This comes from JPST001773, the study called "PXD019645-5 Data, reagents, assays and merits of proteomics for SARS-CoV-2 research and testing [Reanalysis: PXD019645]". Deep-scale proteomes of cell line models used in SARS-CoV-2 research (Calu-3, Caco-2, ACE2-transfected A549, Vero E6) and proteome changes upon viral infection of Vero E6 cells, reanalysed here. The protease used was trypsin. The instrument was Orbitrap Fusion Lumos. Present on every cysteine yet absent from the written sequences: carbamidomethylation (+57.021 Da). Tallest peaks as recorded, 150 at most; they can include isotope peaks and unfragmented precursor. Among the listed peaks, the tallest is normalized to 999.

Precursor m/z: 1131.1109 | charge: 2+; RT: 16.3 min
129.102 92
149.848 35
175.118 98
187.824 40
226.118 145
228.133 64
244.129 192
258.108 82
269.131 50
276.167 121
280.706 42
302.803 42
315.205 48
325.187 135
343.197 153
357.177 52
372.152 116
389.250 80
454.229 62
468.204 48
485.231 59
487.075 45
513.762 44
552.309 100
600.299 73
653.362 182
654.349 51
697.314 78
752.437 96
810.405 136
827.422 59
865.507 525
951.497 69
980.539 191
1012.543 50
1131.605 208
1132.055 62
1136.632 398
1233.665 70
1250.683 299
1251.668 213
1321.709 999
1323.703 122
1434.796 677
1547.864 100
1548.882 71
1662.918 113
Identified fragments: 175.118 y1, 276.167 y2, 389.250 y3, 552.309 y4, 653.362 y5, 752.437 y6, 865.507 y7, 980.539 y8, 1136.632 y10, 1250.683 y11, 1321.709 y12, 1434.796 y13, 1547.864 y14, 244.129 b2, 343.197 b3, 600.299 b5, 827.422 b7, 1233.665 y11-NH3, 951.497 y17-NH3²⁺, 226.118 b2-H2O, 325.187 b3-H2O, 454.229 b4-NH3, 697.314 b6-NH3, 810.405 b7-NH3, 315.205 a3, 228.133 VQ internal, 258.108 QE internal, 357.177 VQE internal, 372.152 QEN internal, 485.231 QENL internal
First choice: DKVQENLLANGVDLVTYITR [secure, 99%]
PTMs: none | Molecular formula: C99H165N27O33 | Calculated monoisotopic mass: 2260.2063 Da | Error: +0.4 ppm | Matched intensity: 80% | Backbone bonds with an ion: 16 of 19 | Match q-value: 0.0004